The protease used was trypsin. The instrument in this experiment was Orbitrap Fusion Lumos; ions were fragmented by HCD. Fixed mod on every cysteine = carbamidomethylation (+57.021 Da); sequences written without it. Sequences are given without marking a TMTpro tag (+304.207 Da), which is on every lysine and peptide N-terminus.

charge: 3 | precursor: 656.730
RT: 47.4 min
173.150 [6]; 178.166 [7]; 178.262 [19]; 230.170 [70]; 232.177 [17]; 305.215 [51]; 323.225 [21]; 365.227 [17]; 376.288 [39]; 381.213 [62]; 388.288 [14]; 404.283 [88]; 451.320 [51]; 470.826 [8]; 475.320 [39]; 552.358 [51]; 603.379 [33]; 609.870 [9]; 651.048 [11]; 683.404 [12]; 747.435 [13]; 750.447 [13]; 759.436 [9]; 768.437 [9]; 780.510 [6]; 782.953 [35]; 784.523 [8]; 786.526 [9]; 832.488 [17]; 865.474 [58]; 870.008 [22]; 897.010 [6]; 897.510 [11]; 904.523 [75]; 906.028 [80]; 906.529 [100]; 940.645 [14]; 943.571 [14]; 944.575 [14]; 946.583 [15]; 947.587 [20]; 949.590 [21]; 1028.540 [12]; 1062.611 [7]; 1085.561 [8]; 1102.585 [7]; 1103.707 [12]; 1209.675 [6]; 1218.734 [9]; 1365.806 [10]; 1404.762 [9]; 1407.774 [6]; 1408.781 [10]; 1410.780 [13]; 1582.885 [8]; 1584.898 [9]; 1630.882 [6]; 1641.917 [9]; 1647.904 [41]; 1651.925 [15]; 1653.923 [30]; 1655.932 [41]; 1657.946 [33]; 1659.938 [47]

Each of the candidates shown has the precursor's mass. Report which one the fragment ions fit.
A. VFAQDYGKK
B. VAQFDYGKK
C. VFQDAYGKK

(B)
Matched b and y ions by option: 14 for A, 19 for B and 11 for C.

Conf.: firm, 99%
Explained peaks: 404.283 [b1]; 865.474 [b5]; 552.358 [y4²⁺]; 451.320 [y1]; 305.215 [intact tag]; 475.320 [b2]; 376.288 [a1]; 782.953 [y8²⁺]; 603.379 [b3]; 940.645 [y3]; 750.447 [b4]; 747.435 [y7²⁺]; 1028.540 [b6]; 1103.707 [y4]; 683.404 [y6²⁺]; 651.048 [precursor-NH3³⁺]; 1365.806 [y6]; 759.436 [b8²⁺]; 1218.734 [y5]; 609.870 [y5²⁺]; 1085.561 [b7]; 470.826 [y3²⁺]